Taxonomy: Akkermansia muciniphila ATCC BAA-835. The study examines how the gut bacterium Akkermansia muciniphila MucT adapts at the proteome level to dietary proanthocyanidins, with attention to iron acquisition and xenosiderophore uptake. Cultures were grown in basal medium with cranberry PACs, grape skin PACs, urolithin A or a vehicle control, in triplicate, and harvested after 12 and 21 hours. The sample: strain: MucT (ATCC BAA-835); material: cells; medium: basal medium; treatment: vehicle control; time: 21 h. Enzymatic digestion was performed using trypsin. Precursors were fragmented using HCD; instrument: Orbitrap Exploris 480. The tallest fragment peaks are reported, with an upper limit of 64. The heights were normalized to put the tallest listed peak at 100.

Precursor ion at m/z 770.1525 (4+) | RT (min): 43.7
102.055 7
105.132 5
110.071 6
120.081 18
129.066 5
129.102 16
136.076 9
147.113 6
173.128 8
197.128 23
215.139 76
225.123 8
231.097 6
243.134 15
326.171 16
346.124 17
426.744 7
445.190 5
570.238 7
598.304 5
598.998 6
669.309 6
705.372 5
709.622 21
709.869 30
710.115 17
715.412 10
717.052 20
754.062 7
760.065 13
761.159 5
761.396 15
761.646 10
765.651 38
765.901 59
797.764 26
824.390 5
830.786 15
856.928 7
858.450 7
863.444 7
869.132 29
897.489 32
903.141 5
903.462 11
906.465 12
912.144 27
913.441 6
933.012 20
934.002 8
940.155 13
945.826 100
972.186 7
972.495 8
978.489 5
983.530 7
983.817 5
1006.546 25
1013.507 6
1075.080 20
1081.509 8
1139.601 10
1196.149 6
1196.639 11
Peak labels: y1 147.113, y7++ 426.744, y15++ 897.489, y16++ 933.012, y17++ 1006.546, y18++ 1075.080, y18+++ 717.052, y19++ 1139.601, y19+++ 760.065, y20++ 1196.149, y20+++ 797.764, y21+++ 830.786, y22+++ 869.132, y23+++ 912.144, y24+++ 945.826, y24++++ 709.622, y25+++ 983.530, b2 243.134, b17++ 1013.507, y1-H2O 129.102, b2-H2O 225.123, b3-H2O 326.171, b5-H2O 570.238, b6-H2O 669.309, a1 102.055, a2 215.139, precursor-H2O++++ 765.651, precursor-NH3++++ 765.901, PV internal 197.128, TE internal 231.097, TED internal 346.124, TEDV internal 445.190, immonium H 110.071, immonium F 120.081, y24++++ M+1 709.869, y24++++ M+2 710.115
Leading candidate: EITEDVLEHFAPVIFREAENRVHAQK, secure, 99%
Mods: none | Calculated monoisotopic mass: 3076.5730 Da | Precursor error: +2.6 ppm | Cleavages seen: 14 of 25 | Source protein: Ornithine carbamoyltransferase (arcB, B2UML6) | Protein positions: 268-293 | Neutral mass: 3076.581 Da | Order taken from the database: P12-E17, A18-E19, N20-Q25